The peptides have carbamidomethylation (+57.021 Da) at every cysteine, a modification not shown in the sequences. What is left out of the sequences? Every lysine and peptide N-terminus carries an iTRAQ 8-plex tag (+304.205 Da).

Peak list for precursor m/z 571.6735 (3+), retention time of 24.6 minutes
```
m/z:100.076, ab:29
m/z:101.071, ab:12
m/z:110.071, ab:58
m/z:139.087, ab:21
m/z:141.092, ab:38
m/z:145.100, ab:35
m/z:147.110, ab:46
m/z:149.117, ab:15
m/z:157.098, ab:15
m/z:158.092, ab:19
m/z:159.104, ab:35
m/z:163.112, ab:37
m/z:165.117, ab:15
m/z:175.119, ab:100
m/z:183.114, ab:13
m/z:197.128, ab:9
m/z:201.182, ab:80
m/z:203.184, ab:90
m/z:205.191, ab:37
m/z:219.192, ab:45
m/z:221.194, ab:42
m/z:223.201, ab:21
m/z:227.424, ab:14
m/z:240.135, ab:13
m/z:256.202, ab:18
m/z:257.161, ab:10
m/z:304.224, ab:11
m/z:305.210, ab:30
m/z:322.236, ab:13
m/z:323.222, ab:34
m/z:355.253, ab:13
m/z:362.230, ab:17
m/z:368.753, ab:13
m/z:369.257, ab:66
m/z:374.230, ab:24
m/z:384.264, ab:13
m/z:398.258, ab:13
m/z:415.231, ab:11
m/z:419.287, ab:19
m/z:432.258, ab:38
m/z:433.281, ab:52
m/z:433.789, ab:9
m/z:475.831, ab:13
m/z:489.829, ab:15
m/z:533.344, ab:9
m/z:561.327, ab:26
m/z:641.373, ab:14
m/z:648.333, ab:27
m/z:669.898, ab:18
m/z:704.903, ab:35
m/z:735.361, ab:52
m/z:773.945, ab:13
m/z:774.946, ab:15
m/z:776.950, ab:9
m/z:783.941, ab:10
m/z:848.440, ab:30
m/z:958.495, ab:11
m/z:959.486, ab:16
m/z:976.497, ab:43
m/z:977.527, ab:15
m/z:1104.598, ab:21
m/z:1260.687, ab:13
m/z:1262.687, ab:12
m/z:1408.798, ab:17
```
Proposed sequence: KQLSSEGTVR
Confidence in the match: 0.99
Elemental formula: C59[13C]14H129N21[15N]2O23 | Calculated mass: 1712.0042 Da | Error: -3.2 ppm | Share of listed intensity explained: 34% | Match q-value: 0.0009 | Measured neutral mass: 1711.999 Da | Order not fixed by the main ion series: S5-E6, T8-V9
Peak labels: 175.12 y1 | 369.26 b1^2 | 433.28 b2^2 | 735.36 y7 | 976.50 y9 | 432.26 y4 | 848.44 y8 | 305.21 cleaved tag | 648.33 y6 | 158.09 y1-17 | 669.90 b7^2 | 959.49 y9-17 | 489.83 b3^2 | 641.37 b6^2 | 101.07 imm Q | 958.50 y9-18 | 415.23 y4-17 | 257.16 y2-17 | 533.34 b4^2

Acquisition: The biological source of the sample is Capra hircus. Proteolysis was carried out with trypsin. The instrument was Q Exactive HF.